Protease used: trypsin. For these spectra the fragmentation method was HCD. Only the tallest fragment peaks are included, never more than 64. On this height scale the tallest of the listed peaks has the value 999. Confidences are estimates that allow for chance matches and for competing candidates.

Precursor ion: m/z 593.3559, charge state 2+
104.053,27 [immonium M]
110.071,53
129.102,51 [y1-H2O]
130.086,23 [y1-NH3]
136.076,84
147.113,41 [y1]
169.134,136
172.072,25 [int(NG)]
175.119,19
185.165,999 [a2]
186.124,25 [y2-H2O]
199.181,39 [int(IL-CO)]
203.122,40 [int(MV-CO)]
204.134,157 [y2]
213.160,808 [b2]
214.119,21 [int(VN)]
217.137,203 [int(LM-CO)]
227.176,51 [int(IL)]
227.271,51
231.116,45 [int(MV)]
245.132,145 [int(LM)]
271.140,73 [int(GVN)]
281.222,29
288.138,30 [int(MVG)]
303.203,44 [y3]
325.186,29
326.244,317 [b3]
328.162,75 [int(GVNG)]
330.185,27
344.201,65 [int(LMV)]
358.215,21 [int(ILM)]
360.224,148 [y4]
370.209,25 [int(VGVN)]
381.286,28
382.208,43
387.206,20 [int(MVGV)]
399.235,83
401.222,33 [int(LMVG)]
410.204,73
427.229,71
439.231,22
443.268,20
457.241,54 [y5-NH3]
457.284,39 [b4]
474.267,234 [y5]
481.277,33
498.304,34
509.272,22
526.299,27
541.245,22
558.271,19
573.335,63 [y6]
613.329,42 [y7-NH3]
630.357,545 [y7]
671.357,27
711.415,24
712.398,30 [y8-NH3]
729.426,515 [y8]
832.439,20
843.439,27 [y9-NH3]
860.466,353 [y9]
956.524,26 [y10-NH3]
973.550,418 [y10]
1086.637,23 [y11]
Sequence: VILMVGVNGVGK
Reliability: 99%
Also possible: none
PTMs: none | Monoisotopic mass: 1184.6951 Da | Mass error: +1.8 ppm | Intensity explained: 86% | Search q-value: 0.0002 | Precursor neutral mass: 1184.697 Da | Order not shown by the fragments: none